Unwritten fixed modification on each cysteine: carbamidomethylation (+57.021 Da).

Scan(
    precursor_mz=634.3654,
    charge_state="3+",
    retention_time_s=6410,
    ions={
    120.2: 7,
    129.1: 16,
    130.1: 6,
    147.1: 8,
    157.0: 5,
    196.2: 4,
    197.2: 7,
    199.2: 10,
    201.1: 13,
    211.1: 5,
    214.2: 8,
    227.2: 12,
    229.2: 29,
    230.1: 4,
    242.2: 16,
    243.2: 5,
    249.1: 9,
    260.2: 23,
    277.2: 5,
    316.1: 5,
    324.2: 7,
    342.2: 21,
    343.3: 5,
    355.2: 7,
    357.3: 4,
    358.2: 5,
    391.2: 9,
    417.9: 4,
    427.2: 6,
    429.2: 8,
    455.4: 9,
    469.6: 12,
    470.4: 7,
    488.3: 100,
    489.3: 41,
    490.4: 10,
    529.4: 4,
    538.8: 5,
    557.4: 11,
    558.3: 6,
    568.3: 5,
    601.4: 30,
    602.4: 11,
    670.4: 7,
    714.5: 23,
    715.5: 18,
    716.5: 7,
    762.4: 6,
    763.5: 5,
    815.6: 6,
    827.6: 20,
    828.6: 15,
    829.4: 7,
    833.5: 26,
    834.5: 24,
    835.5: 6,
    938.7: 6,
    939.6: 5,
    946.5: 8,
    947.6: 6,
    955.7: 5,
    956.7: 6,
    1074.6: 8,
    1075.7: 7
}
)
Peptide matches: {"FEKLDEALQIILPMLK": 0.99}
Modified residues: none | Chemical formula: C89H149N19O24S | Calculated monoisotopic mass: 1900.0744 Da | Cleavages seen: 11 of 15 | Protein match: Luciferase-like oxidoreductase (MSMEI_3535, I7FMR4) | Residues: 135-150 | Neutral mass: 1900.074 Da | Order taken from the database: F1-E2, K3-E6
Ion assignments:
129.1  y1-H2O+
147.1  y1+
196.2  y3++
242.2  y2-H2O+
249.1  a2+
260.2  y2+
277.2  b2+
391.2  y3+
488.3  y4+
489.3  y4+ isotope
601.4  y5+
602.4  y5+ isotope
714.5  y6+
762.4  b6+
827.6  y7+
833.5  b7+
946.5  b8+
955.7  y8+
1074.6  b9+

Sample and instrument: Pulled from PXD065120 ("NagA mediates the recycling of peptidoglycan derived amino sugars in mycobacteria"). The sample was prepared from Mycolicibacterium smegmatis. Recorded for this sample: material: whole cells; medium: Middlebrook 7H9; time: mid-exponential phase (OD600 0.8); genotype: wild type. The peptides result from digestion with trypsin. Spectrometer: Orbitrap Fusion. The fragment scans are low resolution (about ±0.5 m/z).